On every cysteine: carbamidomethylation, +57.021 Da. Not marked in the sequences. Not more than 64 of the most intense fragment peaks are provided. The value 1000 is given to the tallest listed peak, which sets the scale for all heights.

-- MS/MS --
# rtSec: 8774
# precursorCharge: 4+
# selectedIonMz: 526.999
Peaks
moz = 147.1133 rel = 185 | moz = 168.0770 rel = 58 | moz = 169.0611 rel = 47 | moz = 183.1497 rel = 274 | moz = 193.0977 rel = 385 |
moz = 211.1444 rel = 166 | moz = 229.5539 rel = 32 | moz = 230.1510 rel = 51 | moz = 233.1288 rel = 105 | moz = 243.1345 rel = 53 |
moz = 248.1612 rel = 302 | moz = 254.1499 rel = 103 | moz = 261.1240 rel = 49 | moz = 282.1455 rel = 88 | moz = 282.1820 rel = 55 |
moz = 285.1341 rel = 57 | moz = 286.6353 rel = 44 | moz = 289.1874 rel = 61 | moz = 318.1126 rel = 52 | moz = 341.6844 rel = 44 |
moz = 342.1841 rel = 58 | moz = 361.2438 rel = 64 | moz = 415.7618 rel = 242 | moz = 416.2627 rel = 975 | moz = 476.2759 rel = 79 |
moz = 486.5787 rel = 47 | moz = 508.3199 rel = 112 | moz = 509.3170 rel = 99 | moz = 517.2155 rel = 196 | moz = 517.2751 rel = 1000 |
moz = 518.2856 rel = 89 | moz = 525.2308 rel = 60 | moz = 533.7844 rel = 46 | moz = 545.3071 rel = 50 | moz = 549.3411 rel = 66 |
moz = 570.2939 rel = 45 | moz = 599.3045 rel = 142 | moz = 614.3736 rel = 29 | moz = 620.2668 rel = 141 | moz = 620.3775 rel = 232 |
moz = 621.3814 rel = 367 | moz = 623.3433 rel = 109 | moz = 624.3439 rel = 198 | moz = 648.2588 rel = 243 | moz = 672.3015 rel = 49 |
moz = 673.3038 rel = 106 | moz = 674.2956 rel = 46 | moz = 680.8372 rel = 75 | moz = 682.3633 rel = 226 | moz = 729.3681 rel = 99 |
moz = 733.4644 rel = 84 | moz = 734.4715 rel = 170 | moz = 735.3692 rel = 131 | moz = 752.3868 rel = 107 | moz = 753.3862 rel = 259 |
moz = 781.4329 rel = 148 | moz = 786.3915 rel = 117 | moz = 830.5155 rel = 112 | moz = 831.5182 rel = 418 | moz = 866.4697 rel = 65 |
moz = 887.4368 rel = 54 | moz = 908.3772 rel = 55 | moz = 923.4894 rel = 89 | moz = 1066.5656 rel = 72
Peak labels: 416.2627 y(3), 545.3071 y(4), 682.3633 y(5), 341.6844 y(5)++, 781.4329 y(6), 476.2759 y(8)++, 1066.5656 y(9), 533.7844 y(9)++, 599.3045 y(10)++, 680.8372 y(11)++, 729.3681 y(12)++, 486.5787 y(12)+++, 517.2155 b(4), 648.2588 b(5), 908.3772 b(7), 620.2668 a(5), 318.1126 internal-MDA
Candidates:
- DRMNMPYMDAVVHEIQR (secure, 99%)
Modified residues: none
Explained intensity: 29%
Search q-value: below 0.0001
Organism: Mus musculus
Residues the ladder does not order: D1-N4, A10-V11, I15-R17

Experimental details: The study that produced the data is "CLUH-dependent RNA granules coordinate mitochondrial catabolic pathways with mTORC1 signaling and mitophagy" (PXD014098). The sample under study is from Mus musculus. Cleaved with trypsin. Measured on Q Exactive (HCD).